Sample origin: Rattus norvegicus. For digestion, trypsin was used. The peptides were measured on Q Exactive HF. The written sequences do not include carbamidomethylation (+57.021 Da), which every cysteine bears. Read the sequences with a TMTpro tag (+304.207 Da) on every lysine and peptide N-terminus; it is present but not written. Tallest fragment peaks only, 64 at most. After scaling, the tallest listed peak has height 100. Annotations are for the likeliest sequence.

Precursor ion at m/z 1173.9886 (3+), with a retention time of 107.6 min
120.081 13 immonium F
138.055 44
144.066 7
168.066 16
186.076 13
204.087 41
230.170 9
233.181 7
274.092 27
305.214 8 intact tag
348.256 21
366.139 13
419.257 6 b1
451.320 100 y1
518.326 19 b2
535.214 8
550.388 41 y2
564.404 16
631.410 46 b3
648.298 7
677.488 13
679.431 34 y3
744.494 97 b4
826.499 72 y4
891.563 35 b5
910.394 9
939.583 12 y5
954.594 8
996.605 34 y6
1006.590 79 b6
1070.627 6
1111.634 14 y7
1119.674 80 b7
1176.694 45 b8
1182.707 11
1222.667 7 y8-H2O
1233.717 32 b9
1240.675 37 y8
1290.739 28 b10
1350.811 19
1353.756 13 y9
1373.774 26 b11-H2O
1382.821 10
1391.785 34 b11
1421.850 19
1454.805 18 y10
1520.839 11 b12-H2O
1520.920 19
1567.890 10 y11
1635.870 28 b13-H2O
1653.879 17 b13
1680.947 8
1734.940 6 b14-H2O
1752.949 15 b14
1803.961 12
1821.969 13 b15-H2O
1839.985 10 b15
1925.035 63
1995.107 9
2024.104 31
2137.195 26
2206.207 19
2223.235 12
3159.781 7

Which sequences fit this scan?
NVLIFDLGGGTFDVSILTIEDGIFEVK [almost certain]

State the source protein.
Heat shock cognate 71 kDa protein (Hspa8, P63018), residues 194 to 220 (not unique: other genes encoding it, 5).

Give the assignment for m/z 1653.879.
The peak at m/z 1653.879 is b13: the first 13 residues (NVLIFDLGGGTFD), charge 1+.

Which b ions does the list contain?
b1, b2, b3, b4, b5, b6, b7, b8, b9, b10, b11, b13, b14 and b15.